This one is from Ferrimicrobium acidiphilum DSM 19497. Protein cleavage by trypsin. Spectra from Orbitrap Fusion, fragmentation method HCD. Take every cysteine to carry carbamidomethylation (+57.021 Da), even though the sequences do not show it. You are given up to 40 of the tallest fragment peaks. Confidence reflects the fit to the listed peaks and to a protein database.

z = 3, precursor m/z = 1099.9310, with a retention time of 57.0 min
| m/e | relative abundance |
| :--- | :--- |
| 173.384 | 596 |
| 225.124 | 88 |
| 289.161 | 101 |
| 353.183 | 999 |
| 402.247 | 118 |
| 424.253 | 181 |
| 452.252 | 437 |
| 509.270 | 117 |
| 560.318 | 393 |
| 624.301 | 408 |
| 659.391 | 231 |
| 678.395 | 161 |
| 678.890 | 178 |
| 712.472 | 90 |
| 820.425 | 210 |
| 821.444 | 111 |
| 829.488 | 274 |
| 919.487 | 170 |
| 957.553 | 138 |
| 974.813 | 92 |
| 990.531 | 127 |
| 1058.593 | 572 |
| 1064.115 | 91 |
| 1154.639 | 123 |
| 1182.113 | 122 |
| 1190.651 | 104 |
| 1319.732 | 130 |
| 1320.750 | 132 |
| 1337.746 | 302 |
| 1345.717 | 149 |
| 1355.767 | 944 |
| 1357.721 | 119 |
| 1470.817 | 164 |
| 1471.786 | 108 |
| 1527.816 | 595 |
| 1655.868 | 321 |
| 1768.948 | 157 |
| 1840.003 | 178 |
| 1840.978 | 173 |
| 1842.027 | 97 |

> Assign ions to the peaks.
{"289.161": "y2", "402.247": "y3", "560.318": "y5", "659.391": "y6", "829.488": "y8", "957.553": "y9", "1058.593": "y10", "1355.767": "y13", "678.395": "y13 2+", "1470.817": "y14", "1527.816": "y15", "1655.868": "y16", "1768.948": "y17", "1840.003": "y18", "1154.639": "y23 2+", "1337.746": "y27 2+", "225.124": "b2", "353.183": "b3", "452.252": "b4", "509.270": "b5", "624.301": "b6", "820.425": "b8", "919.487": "b9", "990.531": "b10", "1345.717": "b14", "678.890": "y13 2+ iso1"}

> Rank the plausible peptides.
[Gln->pyro-Glu]-QLQVGDPVVAIGNALALQGDPTVTQGIVSALNR 99%